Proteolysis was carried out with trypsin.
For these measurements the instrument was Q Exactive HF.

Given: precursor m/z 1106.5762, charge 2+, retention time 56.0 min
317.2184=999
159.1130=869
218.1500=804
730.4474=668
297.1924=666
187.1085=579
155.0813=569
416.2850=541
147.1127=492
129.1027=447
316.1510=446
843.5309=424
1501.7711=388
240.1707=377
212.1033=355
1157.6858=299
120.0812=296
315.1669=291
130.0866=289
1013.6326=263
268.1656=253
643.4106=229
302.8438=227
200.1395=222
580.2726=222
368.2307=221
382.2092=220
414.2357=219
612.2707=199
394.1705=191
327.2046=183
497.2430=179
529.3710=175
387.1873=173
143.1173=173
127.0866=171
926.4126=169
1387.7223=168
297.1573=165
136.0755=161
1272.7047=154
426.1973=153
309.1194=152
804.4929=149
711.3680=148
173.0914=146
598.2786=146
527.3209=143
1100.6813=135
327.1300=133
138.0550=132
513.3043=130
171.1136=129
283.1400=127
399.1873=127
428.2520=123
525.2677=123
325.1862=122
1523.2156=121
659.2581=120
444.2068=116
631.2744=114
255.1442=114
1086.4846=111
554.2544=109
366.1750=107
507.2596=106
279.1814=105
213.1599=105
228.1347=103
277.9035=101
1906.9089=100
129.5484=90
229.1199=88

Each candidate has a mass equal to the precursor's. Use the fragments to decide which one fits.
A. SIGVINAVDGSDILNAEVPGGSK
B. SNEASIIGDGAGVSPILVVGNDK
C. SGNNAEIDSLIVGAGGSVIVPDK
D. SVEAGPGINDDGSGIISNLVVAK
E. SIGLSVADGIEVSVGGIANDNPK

Select D (SVEAGPGINDDGSGIISNLVVAK).

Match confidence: very strong, 99%
Matched peaks:
127.0866 internal-GP-CO
129.1027 y(1)-H2O
130.0866 y(1)-NH3
143.1173 internal-GI-CO
147.1127 y(1)
155.0813 internal-GP
159.1130 a(2)
171.1136 internal-GI
187.1085 b(2)
200.1395 y(2)-H2O
212.1033 internal-GPG
213.1599 internal-LV
218.1500 y(2)
228.1347 internal-IN
229.1199 internal-VE
268.1656 internal-PGI
283.1400 internal-AGPG
297.1573 internal-ISN-H2O
315.1669 internal-ISN
316.1510 b(3)
317.2184 y(3)
325.1862 internal-GPGI
327.2046 internal-NLV
382.2092 internal-PGIN
387.1873 b(4)
414.2357 internal-SNLV
416.2850 y(4)
426.1973 b(5)-H2O
428.2520 internal-IISN
444.2068 b(5)
529.3710 y(5)
580.2726 b(7)-H2O
598.2786 b(7)
643.4106 y(6)
711.3680 b(8)
730.4474 y(7)
843.5309 y(8)
1013.6326 y(10)
1100.6813 y(11)
1157.6858 y(12)
1272.7047 y(13)
1387.7223 y(14)
1501.7711 y(15)